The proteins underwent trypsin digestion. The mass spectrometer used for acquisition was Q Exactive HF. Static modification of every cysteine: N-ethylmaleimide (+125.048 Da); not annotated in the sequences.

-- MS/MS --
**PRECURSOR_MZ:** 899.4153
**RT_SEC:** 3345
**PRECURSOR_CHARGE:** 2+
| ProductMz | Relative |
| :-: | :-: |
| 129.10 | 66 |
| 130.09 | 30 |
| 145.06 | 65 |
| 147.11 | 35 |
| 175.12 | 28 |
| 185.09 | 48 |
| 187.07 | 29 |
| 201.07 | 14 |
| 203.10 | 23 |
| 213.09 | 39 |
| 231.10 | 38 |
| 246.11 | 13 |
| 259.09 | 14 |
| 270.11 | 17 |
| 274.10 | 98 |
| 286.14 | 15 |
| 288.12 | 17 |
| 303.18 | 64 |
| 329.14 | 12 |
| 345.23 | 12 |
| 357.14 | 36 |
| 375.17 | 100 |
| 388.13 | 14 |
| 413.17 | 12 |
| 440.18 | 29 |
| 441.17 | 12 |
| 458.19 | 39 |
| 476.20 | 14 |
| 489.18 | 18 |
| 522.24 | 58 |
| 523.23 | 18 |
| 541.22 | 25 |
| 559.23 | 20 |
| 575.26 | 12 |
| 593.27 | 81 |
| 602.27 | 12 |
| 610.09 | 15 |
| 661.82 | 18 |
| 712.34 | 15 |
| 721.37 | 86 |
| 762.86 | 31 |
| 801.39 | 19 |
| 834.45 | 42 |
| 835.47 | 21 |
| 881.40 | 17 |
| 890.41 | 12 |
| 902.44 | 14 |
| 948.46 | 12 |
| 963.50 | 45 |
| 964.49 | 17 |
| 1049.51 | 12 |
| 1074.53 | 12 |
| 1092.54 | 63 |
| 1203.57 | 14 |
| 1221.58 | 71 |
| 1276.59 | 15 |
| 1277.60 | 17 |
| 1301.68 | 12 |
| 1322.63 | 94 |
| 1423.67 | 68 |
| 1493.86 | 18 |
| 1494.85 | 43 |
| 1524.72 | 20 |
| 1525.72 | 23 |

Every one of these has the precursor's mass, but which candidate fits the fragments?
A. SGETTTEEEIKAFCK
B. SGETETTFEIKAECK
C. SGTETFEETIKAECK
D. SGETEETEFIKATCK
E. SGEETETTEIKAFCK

Choice A, SGETTTEEEIKAFCK. The counts of b and y ions that match are 17 for A, 9 for B, 9 for C, 10 for D and 14 for E.

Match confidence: 99%
Fragment matches: {"129.10": "y1-H2O", "130.09": "y1-NH3", "145.06": "b2", "147.11": "y1", "185.09": "int. TT-H2O", "187.07": "int. GE", "203.10": "int. TT", "213.09": "int. ET-H2O", "231.10": "int. ET", "246.11": "a3", "259.09": "int. EE", "270.11": "int. GET-H2O", "274.10": "b3", "288.12": "int. GET", "357.14": "b4-H2O", "375.17": "y2", "388.13": "int. EEE", "458.19": "b5-H2O", "476.20": "b5", "489.18": "int. TEEE", "522.24": "y3", "559.23": "b6-H2O", "575.26": "y4-H2O", "593.27": "y4", "661.82": "y10^2", "721.37": "y5", "762.86": "y12^2", "834.45": "y6", "890.41": "p-H2O^2", "963.50": "y7", "1074.53": "y8-H2O", "1092.54": "y8", "1203.57": "y9-H2O", "1221.58": "y9", "1276.59": "b12", "1277.60": "b12 isotope", "1322.63": "y10", "1524.72": "y12", "1525.72": "y12 isotope"}